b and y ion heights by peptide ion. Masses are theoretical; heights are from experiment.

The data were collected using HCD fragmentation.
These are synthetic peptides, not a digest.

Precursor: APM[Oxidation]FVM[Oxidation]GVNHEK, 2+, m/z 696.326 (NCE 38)
1076.519;46% (y9)
929.451;36% (y8)
830.383;60% (y7)
683.347;100% (y6)
660.807;10% (y11²⁺)
626.326;14% (y5)
562.269;15% (b5)
527.257;75% (y4)
463.201;24% (b4)
413.214;85% (y3)
316.133;28% (b3)
276.155;26% (y2)
169.097;48% (b2)
147.113;52% (y1)

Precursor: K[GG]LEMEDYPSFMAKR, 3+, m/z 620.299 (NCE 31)
1207.530;3% (b9)
1114.535;4% (y9)
1023.445;26% (b7)
999.508;8% (y8)
860.382;54% (b6)
836.445;100% (y7)
808.876;6% (y13²⁺)
752.334;23% (y12²⁺)
745.355;8% (b5)
743.323;7% (b11²⁺)
739.392;51% (y6)
687.813;12% (y11²⁺)
652.360;29% (y5)
622.292;3% (y10²⁺)
616.312;9% (b4)
557.771;4% (y9²⁺)
505.292;17% (y4)
500.258;16% (y8²⁺)
485.272;11% (b3)
430.695;3% (b6²⁺)
418.726;79% (y7²⁺)
374.251;9% (y3)
370.200;4% (y6²⁺)
356.229;14% (b2)
326.684;3% (y5²⁺)
303.214;3% (y2)
253.149;2% (y4²⁺)
175.119;12% (y1)

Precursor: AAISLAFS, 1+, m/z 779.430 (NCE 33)
674.387;5% (b7)
527.319;27% (b6)
524.271;4% (y5)
456.282;32% (b5)
437.239;5% (y4)
343.198;100% (b4)
324.155;5% (y3)
256.166;32% (b3)
253.118;29% (y2)
143.081;11% (b2)

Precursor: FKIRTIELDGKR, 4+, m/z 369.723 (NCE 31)
888.530;7% (b7)
759.488;2% (b6)
717.389;7% (y6)
646.404;1% (b5)
600.857;20% (y10²⁺)
588.346;20% (y5)
558.824;3% (b9²⁺)
545.356;1% (b4)
544.315;6% (y9²⁺)
501.311;1% (b8²⁺)
475.262;50% (y4)
444.769;11% (b7²⁺)
443.605;19% (y11³⁺)
415.740;1% (y7²⁺)
400.907;25% (y10³⁺)
380.247;7% (b6²⁺)
360.235;54% (y3)
359.198;2% (y6²⁺)
303.214;10% (y2)
294.677;9% (y5²⁺)
276.171;4% (b2)
273.182;1% (b4²⁺)
238.135;6% (y4²⁺)
180.621;100% (y3²⁺)
175.119;55% (y1)
159.092;1% (y4³⁺)
152.111;5% (y2²⁺)

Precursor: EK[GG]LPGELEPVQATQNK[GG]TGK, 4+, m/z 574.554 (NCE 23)
1089.565;3% (y9)
1010.515;5% (b8)
962.510;1% (y17²⁺)
961.506;4% (y8)
890.469;2% (y7)
881.473;9% (b7)
789.421;2% (y6)
768.389;23% (b6)
764.410;6% (y13²⁺)
707.868;15% (y12²⁺)
661.363;4% (y5)
643.347;100% (y11²⁺)
639.346;2% (b5)
604.315;3% (y16³⁺)
594.820;1% (y10²⁺)
547.320;1% (y4)
545.286;4% (y9²⁺)
509.942;2% (y13³⁺)
505.761;6% (b8²⁺)
485.272;5% (b3)
481.257;1% (y8²⁺)
441.240;6% (b7²⁺)
429.233;16% (y11³⁺)
384.698;3% (b6²⁺)
372.188;1% (b2)
305.182;3% (y3)
204.134;1% (y2)
147.113;2% (y1)

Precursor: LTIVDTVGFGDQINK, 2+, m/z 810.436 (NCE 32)
1405.732;8% (y13)
1292.648;35% (y12)
1193.580;48% (y11)
1078.553;32% (y10)
977.505;29% (y9)
878.437;100% (y8)
821.415;21% (y7)
674.347;27% (y6)
643.366;5% (b6)
617.325;9% (y5)
542.318;3% (b5)
502.298;19% (y4)
427.292;5% (b4)
374.240;11% (y3)
328.223;13% (b3)
261.156;27% (y2)
215.139;42% (b2)
147.113;8% (y1)

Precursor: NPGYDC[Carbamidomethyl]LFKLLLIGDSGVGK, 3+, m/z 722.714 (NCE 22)
982.003;6% (b18²⁺)
978.019;53% (y18²⁺)
967.398;12% (b8)
958.557;12% (y10)
949.508;12% (y17²⁺)
867.977;12% (y16²⁺)
845.473;53% (y9)
802.929;6% (b14²⁺)
774.418;47% (b13²⁺)
732.389;71% (y8)
717.876;65% (b12²⁺)
661.334;53% (b11²⁺)
619.305;100% (y7)
604.792;35% (b10²⁺)
562.283;12% (y6)
447.256;12% (y5)
423.240;12% (y9²⁺)
366.698;12% (y8²⁺)
212.103;12% (b2)
204.134;12% (y2)

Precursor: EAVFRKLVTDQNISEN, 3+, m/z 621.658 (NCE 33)
1401.749;2% (b12)
1287.706;2% (b11)
1159.647;7% (b10)
1044.620;3% (b9)
943.572;10% (b8)
865.957;3% (b15²⁺)
844.504;8% (b7)
801.436;6% (b14²⁺)
757.920;10% (b13²⁺)
731.420;4% (b6)
701.378;42% (b12²⁺)
644.356;10% (b11²⁺)
603.325;6% (b5)
580.327;10% (b10²⁺)
522.814;2% (b9²⁺)
422.756;1% (b7²⁺)
349.135;8% (y3)
300.155;7% (b3)
262.103;8% (y2)
201.087;17% (b2)
133.061;100% (y1)

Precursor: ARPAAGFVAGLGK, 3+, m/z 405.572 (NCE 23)
770.431;6% (b8)
748.435;3% (y8)
691.414;3% (y7)
671.362;55% (b7)
544.345;35% (y6)
524.294;49% (b6)
467.272;11% (b5)
445.277;100% (y5)
421.238;4% (b9²⁺)
396.235;6% (b4)
385.719;18% (b8²⁺)
374.721;1% (y8²⁺)
374.240;43% (y4)
346.211;6% (y7²⁺)
336.185;20% (b7²⁺)
317.218;5% (y3)
272.676;17% (y6²⁺)
262.651;8% (b6²⁺)
234.140;4% (b5²⁺)
228.146;2% (b2)
223.142;6% (y5²⁺)
204.134;13% (y2)
147.113;3% (y1)

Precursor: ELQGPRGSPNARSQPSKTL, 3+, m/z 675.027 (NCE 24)
895.966;100% (b17²⁺)
831.919;50% (b16²⁺)
739.877;33% (b14²⁺)
675.847;100% (b13²⁺)
233.150;50% (y2)

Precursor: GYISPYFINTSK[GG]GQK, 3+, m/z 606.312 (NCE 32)
1396.722;6% (y11)
1299.669;22% (y10)
1136.606;72% (y9)
989.537;67% (y8)
876.453;100% (y7)
828.393;3% (b7)
798.923;2% (y13²⁺)
762.410;36% (y6)
743.372;4% (b12²⁺)
742.381;43% (y12²⁺)
698.865;85% (y11²⁺)
681.324;5% (b6)
661.363;28% (y5)
650.338;9% (y10²⁺)
574.331;18% (y4)
568.807;5% (y9²⁺)
421.208;11% (b4)
334.176;19% (b3)
332.193;18% (y3)
275.171;3% (y2)
221.092;48% (b2)
147.113;10% (y1)

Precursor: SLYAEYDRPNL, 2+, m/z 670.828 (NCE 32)
1140.532;54% (y9)
998.458;6% (b8)
977.469;100% (y8)
906.432;77% (y7)
777.389;61% (y6)
614.326;22% (y5)
499.299;19% (y4)
435.224;5% (b4)
364.187;20% (b3)
343.198;11% (y3)
246.145;2% (y2)
201.123;35% (b2)

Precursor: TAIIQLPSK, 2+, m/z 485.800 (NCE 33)
869.545;7% (y8)
798.508;52% (y7)
685.424;70% (y6)
572.340;35% (y5)
444.282;31% (y4)
399.758;2% (y7²⁺)
399.260;2% (b4)
343.216;2% (y6²⁺)
331.198;100% (y3)
286.176;18% (b3)
234.145;9% (y2)
173.092;57% (b2)
147.113;40% (y1)

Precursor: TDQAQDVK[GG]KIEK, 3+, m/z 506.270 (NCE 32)
1172.663;8% (y9)
1101.626;11% (y8)
973.568;29% (y7)
858.541;15% (y6)
759.472;30% (y5)
708.378;68% (y11²⁺)
650.865;48% (y10²⁺)
586.835;100% (y9²⁺)
551.317;21% (y8²⁺)
544.236;1% (b5)
517.334;25% (y4)
487.287;21% (y7²⁺)
429.774;20% (y6²⁺)
416.178;6% (b4)
389.239;18% (y3)
380.240;6% (y5²⁺)
345.140;14% (b3)
276.155;27% (y2)
217.082;60% (b2)
147.113;30% (y1)